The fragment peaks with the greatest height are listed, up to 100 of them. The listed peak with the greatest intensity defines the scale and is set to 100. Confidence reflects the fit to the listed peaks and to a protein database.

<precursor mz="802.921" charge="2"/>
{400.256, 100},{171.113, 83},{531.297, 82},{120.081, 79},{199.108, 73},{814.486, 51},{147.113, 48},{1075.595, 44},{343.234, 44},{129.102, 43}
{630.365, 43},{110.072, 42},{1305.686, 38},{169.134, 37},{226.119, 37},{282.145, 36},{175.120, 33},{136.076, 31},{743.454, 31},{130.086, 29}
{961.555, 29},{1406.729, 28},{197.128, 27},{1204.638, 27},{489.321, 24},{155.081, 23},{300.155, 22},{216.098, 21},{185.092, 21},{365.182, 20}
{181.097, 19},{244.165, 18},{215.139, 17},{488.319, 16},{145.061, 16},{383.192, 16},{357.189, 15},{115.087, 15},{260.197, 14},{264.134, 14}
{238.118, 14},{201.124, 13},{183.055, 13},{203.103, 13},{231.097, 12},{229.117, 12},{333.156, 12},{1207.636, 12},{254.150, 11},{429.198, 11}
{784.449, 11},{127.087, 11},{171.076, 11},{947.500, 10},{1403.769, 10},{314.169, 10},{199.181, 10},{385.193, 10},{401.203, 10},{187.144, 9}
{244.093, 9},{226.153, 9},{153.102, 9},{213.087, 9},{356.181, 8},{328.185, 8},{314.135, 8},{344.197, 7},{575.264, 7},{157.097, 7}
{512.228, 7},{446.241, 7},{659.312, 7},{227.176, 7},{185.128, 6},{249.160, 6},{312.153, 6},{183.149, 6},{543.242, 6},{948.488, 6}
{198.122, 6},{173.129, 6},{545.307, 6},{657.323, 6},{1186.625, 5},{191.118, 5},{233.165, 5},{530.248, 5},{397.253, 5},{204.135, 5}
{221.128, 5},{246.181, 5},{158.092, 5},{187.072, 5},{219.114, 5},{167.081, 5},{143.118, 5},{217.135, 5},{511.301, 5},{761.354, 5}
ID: TPTTENFALVMGPVK
Reliability: 99%
Modified residues: none
Elemental formula: C72H117N17O22S
Calculated monoisotopic mass: 1603.8280 Da
Matched intensity: 66%
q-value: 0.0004
Neutral mass: 1603.827 Da
Residues the ladder does not order: T1-P2
Annotation: 147.113 is y1+ | 246.181 is y2+ | 343.234 is y3+ | 400.256 is y4+ | 531.297 is y5+ | 630.365 is y6+ | 743.454 is y7+ | 814.486 is y8+ | 961.555 is y9+ | 1075.595 is y10+ | 1204.638 is y11+ | 1305.686 is y12+ | 1406.729 is y13+ | 199.108 is b2+ | 300.155 is b3+ | 401.203 is b4+ | 530.248 is b5+ | 129.102 is y1-H2O+ | 130.086 is y1-NH3+ | 1186.625 is y11-H2O+ | 181.097 is b2-H2O+ | 282.145 is b3-H2O+ | 383.192 is b4-H2O+ | 171.113 is a2+ | 127.087 is internal GP-CO | 155.081 is internal GP | 169.134 is internal PV-CO | 185.092 is internal TT-H2O | 185.128 is internal AL | 191.118 is internal FA-CO | 197.128 is internal PV | 203.103 is internal TT | 213.087 is internal TE-H2O | 216.098 is internal EN-CO | 219.114 is internal FA | 231.097 is internal TE | 244.093 is internal EN | 254.150 is internal GPV | 333.156 is internal NFA | 385.193 is internal VMGP | 429.198 is internal PTTE | 446.241 is internal NFAL | 543.242 is internal PTTEN | 120.081 is Imm-F

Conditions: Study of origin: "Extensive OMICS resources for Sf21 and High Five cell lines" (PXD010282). The study covers Spodoptera frugiperda and Trichoplusia ni. The sample: strain: Sf21; material: cells; extract: tryptic peptides, high pH reversed-phase prefractionated; method: MaxQuant Andromeda peak list, HCD FTMS. Digest: trypsin. Peaks come from MaxQuant's processed lists, in which most multiply charged fragments are given as 1+.